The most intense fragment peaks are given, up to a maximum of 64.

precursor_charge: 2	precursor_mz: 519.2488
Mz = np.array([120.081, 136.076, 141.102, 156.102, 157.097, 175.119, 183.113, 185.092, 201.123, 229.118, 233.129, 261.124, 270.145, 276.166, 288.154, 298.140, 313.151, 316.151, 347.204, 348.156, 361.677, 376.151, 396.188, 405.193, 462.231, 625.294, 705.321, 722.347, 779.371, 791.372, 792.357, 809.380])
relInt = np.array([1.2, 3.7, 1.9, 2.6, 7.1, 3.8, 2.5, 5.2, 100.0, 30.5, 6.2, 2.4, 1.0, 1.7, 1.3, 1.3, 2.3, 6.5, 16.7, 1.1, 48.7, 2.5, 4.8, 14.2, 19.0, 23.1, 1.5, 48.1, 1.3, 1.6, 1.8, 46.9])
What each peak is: y1 (175.119); y2 (276.166); y3 (347.204); y4 (462.231); y5 (625.294); y5^2+ (313.151); y6 (722.347); y6^2+ (361.677); y7 (809.380); y7^2+ (405.193); b2 (229.118); b3 (316.151); y6-17 (705.321); y7-18 (791.372); y7-17 (792.357); y7-18^2+ (396.188); b3-18 (298.140); a2 (201.123); a3 (288.154); int(SP-28) (157.097); int(SP) (185.092); int(PY-28) (233.129); int(PY) (261.124); int(SPY) (348.156); int(PYD) (376.151); immonium Y (136.076)
Best match: DISPYDATR
Confidence in the match: firm
Molecular formula: C44H68N12O17; Precursor mass error: +0.5 ppm; Cleavages seen: 7 of 8; Precursor neutral mass: 1036.483 Da; Order taken from the database: D1-I2

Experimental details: Sample conditions: run type: standard. Note that fragmentation was by HCD. Sample: chemically synthesised peptides.